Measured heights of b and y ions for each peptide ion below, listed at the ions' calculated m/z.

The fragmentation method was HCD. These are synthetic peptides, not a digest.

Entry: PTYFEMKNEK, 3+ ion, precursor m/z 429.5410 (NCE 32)
147.113 ... 57 (y(1))
199.108 ... 50 (b(2))
259.650 ... 4 (y(4)++)
276.155 ... 13 (y(2))
325.171 ... 31 (y(5)++)
362.171 ... 35 (b(3))
389.692 ... 2 (y(6)++)
390.198 ... 83 (y(3))
463.226 ... 54 (y(7)++)
509.239 ... 20 (b(4))
518.293 ... 72 (y(4))
544.758 ... 30 (y(8)++)
595.282 ... 26 (y(9)++)
638.282 ... 15 (b(5))
649.334 ... 72 (y(5))
769.323 ... 4 (b(6))
778.376 ... 70 (y(6))
925.445 ... 100 (y(7))
1088.508 ... 6 (y(8))

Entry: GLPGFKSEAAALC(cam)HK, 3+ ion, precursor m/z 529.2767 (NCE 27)
171.113 ... 9 (b(2))
314.665 ... 5 (y(5)++)
350.184 ... 5 (y(6)++)
385.703 ... 2 (y(7)++)
444.202 ... 5 (y(3))
557.286 ... 7 (y(4))
628.324 ... 12 (y(5))
631.322 ... 5 (y(11)++)
659.832 ... 16 (y(12)++)
699.361 ... 12 (y(6))
708.359 ... 100 (y(13)++)
770.398 ... 2 (y(7))
986.472 ... 2 (y(9))

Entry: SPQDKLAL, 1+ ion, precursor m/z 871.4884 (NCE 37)
185.092 ... 58 (b(2))
313.151 ... 33 (b(3))
428.178 ... 100 (b(4))
444.318 ... 9 (y(4))
556.273 ... 38 (b(5))
559.345 ... 7 (y(5))
669.357 ... 50 (b(6))
740.394 ... 22 (b(7))

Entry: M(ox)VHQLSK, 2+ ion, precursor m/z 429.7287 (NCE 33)
147.113 ... 62 (y(1))
234.145 ... 54 (y(2))
247.111 ... 11 (b(2))
256.618 ... 3 (b(4)++)
306.677 ... 59 (y(5)++)
347.229 ... 22 (y(3))
356.211 ... 12 (y(6)++)
384.170 ... 30 (b(3))
475.287 ... 32 (y(4))
512.229 ... 38 (b(4))
612.346 ... 100 (y(5))
625.313 ... 16 (b(5))
711.415 ... 13 (y(6))
712.345 ... 5 (b(6))

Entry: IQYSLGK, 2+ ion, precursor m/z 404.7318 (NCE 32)
147.113 ... 20 (y(1))
204.134 ... 100 (y(2))
242.150 ... 28 (b(2))
317.218 ... 56 (y(3))
404.250 ... 62 (y(4))
492.245 ... 2 (b(4))
567.314 ... 88 (y(5))
695.372 ... 30 (y(6))

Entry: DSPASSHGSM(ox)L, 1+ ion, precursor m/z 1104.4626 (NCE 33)
560.250 ... 100 (y(5))
647.282 ... 33 (y(6))
682.279 ... 47 (b(7))
734.314 ... 31 (y(7))
739.301 ... 58 (b(8))
805.351 ... 11 (y(8))
826.333 ... 48 (b(9))
902.404 ... 58 (y(9))
973.368 ... 13 (b(10))
989.436 ... 23 (y(10))

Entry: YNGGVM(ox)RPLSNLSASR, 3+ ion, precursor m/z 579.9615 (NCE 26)
175.119 ... 1 (y(1))
278.114 ... 18 (b(2))
333.188 ... 2 (y(3))
335.135 ... 3 (b(3))
420.220 ... 11 (y(4))
446.211 ... 4 (b(8)++)
533.304 ... 4 (y(5))
550.812 ... 6 (y(10)++)
624.330 ... 27 (y(11)++)
647.347 ... 3 (y(6))
673.864 ... 11 (y(12)++)
702.375 ... 15 (y(13)++)
730.886 ... 100 (y(14)++)
734.379 ... 5 (y(7))
738.867 ... 3 (b(14)++)
787.907 ... 36 (y(15)++)
944.516 ... 3 (y(9))

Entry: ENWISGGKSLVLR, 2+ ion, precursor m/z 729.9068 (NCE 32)
175.119 ... 9 (y(1))
244.093 ... 35 (b(2))
288.203 ... 4 (y(2))
387.271 ... 3 (y(3))
415.266 ... 2 (y(8)++)
430.172 ... 27 (b(3))
458.782 ... 11 (y(9)++)
480.233 ... 2 (b(9)++)
500.355 ... 2 (y(4))
515.324 ... 9 (y(10)++)
543.256 ... 2 (b(4))
587.388 ... 10 (y(5))
608.364 ... 12 (y(11)++)
665.385 ... 4 (y(12)++)
715.482 ... 3 (y(6))
772.504 ... 7 (y(7))
829.525 ... 26 (y(8))
916.557 ... 100 (y(9))
1029.641 ... 33 (y(10))
1215.721 ... 6 (y(11))

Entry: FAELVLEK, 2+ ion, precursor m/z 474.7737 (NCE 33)
147.113 ... 36 (y(1))
219.113 ... 88 (b(2))
276.155 ... 37 (y(2))
348.155 ... 20 (b(3))
389.239 ... 75 (y(3))
461.239 ... 6 (b(4))
488.308 ... 39 (y(4))
560.308 ... 2 (b(5))
601.392 ... 43 (y(5))
730.435 ... 100 (y(6))
801.472 ... 84 (y(7))

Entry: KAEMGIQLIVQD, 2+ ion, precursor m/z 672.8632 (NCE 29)
134.045 ... 18 (y(1))
200.139 ... 6 (b(2))
262.103 ... 100 (y(2))
329.182 ... 8 (b(3))
361.172 ... 49 (y(3))
379.697 ... 29 (b(7)++)
436.239 ... 41 (b(8)++)
460.222 ... 6 (b(4))
474.256 ... 6 (y(4))
492.781 ... 18 (b(9)++)
517.244 ... 10 (b(5))
542.315 ... 8 (b(10)++)
606.344 ... 6 (b(11)++)
630.328 ... 27 (b(6))
715.398 ... 4 (y(6))
758.387 ... 45 (b(7))
871.471 ... 90 (b(8))
984.555 ... 100 (b(9))
1083.623 ... 67 (b(10))

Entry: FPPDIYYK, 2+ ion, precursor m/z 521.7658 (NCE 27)
147.113 ... 3 (y(1))
245.128 ... 22 (b(2))
310.176 ... 3 (y(2))
399.705 ... 10 (y(6)++)
448.232 ... 92 (y(7)++)
473.239 ... 4 (y(3))
586.324 ... 7 (y(4))
701.350 ... 2 (y(5))
798.403 ... 100 (y(6))
895.456 ... 9 (y(7))